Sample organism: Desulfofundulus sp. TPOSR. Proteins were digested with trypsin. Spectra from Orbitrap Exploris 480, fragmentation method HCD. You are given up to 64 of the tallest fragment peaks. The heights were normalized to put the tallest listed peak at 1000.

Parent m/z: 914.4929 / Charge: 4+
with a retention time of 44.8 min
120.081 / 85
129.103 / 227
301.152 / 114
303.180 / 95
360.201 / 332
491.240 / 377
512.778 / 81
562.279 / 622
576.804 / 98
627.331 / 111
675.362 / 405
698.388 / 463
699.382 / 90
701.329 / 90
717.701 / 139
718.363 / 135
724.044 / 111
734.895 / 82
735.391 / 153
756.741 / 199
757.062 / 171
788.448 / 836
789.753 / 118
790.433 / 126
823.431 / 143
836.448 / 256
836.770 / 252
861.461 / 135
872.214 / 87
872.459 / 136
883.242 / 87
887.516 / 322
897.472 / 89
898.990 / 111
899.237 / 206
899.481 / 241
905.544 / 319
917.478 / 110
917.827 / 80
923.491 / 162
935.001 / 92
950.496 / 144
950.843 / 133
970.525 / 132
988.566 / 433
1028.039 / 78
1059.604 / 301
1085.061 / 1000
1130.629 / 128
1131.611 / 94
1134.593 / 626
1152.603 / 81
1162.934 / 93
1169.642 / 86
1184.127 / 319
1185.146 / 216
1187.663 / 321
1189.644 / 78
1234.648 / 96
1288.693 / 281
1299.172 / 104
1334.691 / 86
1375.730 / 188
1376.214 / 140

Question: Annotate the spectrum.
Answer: 303.180 (y3+ +AGR); 360.201 (y4+ +G); 491.240 (y5+ +M); 562.279 (y6+ +A); 675.362 (y7+ +L); 788.448 (y8+ +I); 887.516 (y9+ +V); 988.566 (y10+ +T); 1059.604 (y11+ +A); 1130.629 (y12+ +A); 1187.663 (y13+ +G); 1288.693 (y14+ +T); 698.388 (b7+); 923.491 (b9+ +PQ); 512.778 (b10++ +T); 1152.603 (b12+ +GA); 576.804 (b12++); 627.331 (b13++ +T); 734.895 (b15++ +SK); 861.461 (b18++ +PGV); 935.001 (b19++ +F); 970.525 (b20++ +A); 1085.061 (b23++ +GGD); 1134.593 (b24++ +V); 756.741 (b24+++); 1184.127 (b25++ +V); 789.753 (b25+++); 1234.648 (b26++ +T); 823.431 (b26+++); 1169.642 (y13-H2O+); 1375.730 (b30-H2O++); 1376.214 (b30-NH3++); 301.152 (int. TGAA); 120.081 (immonium F)

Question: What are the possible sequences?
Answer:
1. KGNIVADPQTGATSKPGVFAGGDVVTGAATVILAMGAGR [99%]

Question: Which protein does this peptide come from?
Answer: Glutamate synthase (NADPH/NADH) small chain (SAMN02745219_02206, A0A1M6I5E3, Desulfofundulus thermosubterraneus), residues 416 to 454.

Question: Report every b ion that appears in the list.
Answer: b7, b9, b10, b12, b13, b15, b18, b19, b20, b23, b24, b25 and b26.